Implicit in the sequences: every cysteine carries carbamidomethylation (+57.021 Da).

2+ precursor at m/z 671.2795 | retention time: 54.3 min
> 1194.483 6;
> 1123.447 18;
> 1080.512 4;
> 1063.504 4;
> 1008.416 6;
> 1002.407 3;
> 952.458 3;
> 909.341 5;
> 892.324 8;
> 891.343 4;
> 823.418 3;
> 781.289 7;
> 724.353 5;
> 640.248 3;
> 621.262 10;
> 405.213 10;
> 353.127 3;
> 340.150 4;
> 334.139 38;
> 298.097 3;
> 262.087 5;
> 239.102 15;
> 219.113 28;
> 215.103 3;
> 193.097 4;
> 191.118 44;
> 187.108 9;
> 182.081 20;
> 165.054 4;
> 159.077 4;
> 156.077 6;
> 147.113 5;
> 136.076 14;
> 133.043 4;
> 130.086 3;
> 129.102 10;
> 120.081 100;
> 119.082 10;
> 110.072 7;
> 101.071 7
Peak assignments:
182.081 y1 +Y
239.102 y2 +G
340.150 y3 +T
621.262 y6 +HGS
781.289 y7 +C
1008.416 y9 +VQ
1123.447 y10 +D
1194.483 y11 +A
219.113 b2 +FA
334.139 b3 +D
1002.407 b9
891.343 y8-H2O
892.324 y8-NH3
191.118 a2
159.077 int(TG)
187.108 int(DV-CO)
215.103 int(DV)
298.097 int(CH)
101.071 immonium Q
110.072 immonium H
120.081 immonium F
133.043 immonium C(cam)
136.076 immonium Y
Shortlist: {"FADVQCHGSTGY": "99%"}
Calculated mass: 1340.5456 Da; Explained intensity: 81%; Cleavages seen: 8 of 11; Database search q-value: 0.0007; Protein match: Thyroglobulin type-1 domain-containing protein (NEMVEDRAFT_v1g113598, A7SCV6); Stretches of unproven order: V4-Q5, H7-S9

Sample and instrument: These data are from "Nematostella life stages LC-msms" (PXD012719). The sample originates from Nematostella vectensis. Protease: trypsin. Instrument = Q Exactive; fragmentation = HCD.